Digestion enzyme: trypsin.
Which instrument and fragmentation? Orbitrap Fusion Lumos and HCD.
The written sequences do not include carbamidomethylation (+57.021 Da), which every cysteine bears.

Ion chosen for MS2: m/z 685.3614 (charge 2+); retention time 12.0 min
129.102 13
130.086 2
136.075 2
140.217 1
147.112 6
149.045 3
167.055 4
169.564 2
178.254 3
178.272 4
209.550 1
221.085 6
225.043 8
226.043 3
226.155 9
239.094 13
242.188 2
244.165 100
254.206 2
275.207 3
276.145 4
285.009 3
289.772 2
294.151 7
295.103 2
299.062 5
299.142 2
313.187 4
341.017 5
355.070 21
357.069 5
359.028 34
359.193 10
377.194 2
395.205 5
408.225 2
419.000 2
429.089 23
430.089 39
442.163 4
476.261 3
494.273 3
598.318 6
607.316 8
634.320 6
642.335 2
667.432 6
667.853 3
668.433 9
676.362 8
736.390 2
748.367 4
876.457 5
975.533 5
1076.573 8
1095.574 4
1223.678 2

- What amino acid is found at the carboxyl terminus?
  That is lysine (K).

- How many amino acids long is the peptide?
  Number of residues: 12.

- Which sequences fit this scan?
  GVHTVKNPENFK (very high, 99%)

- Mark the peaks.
  147.112 = y1+, 408.225 = y3+, 634.320 = y5+, 748.367 = y6+, 876.457 = y7+, 975.533 = y8+, 1076.573 = y9+, 607.316 = y10++, 395.205 = b4+, 494.273 = b5+, 130.086 = y1-NH3+, 598.318 = y10-H2O++, 276.145 = b3-H2O+, 377.194 = b4-H2O+, 476.261 = b5-H2O+, 129.102 = a2+, 676.362 = p-H2O++

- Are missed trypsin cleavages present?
  1, after K6.

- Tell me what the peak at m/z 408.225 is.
  m/z 408.225 corresponds to y3+, i.e. the last 3 residues (NFK), charge 1+.

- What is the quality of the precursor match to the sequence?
  A theoretical m/z of 685.3648 puts the error at -4.9 ppm.

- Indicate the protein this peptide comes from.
  Lysosome-associated membrane glycoprotein 2 (Lamp2, P17047), residues 129 to 140.